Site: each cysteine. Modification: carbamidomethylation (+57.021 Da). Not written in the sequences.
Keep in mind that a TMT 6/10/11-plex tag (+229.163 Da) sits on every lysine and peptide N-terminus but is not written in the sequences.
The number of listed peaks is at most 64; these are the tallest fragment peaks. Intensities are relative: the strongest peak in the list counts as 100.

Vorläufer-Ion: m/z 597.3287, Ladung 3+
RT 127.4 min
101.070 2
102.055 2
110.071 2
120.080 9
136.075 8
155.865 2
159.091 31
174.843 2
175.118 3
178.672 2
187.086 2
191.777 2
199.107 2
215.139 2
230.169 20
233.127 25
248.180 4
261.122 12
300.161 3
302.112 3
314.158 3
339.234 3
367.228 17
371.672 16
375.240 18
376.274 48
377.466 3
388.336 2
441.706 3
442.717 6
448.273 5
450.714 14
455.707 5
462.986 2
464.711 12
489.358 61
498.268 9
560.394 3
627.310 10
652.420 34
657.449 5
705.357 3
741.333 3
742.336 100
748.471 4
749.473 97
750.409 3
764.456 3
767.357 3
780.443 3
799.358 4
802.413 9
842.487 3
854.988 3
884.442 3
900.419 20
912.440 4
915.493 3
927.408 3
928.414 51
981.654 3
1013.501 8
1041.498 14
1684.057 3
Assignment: HMEDWIPYLK
Est. probability: 0.99
Mods: only the fixed ones
Calculated monoisotopic mass: 1788.9639 Da
Backbone bonds with an ion: 9 of 9
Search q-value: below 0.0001
Protein match: AB hydrolase-1 domain-containing protein (EPHX2, A0ABI7ZL20)
Organism: Felis catus
Residues whose order the peaks leave open: none
Matched peaks: 376.274 = y1, 489.358 = y2, 652.420 = y3, 749.473 = y4, 375.240 = y4 2+, 367.228 = b1, 498.268 = b2, 627.310 = b3, 314.158 = b3 2+, 742.336 = b4, 371.672 = b4 2+, 928.414 = b5, 464.711 = b5 2+, 1041.498 = b6, 455.707 = b5-H2O 2+, 339.234 = a1, 900.419 = a5, 1013.501 = a6, 233.127 = int(PY-CO), 261.122 = int(PY), 302.112 = int(DW), 102.055 = imm E, 110.071 = imm H, 136.075 = imm Y, 159.091 = imm W, 230.169 = intact tag

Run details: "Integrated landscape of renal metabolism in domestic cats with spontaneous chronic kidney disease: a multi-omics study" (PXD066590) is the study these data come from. Sample source (organism): Felis catus. Sample details: material: kidney cortex. Protease used: trypsin. Which instrument? Orbitrap Fusion Lumos.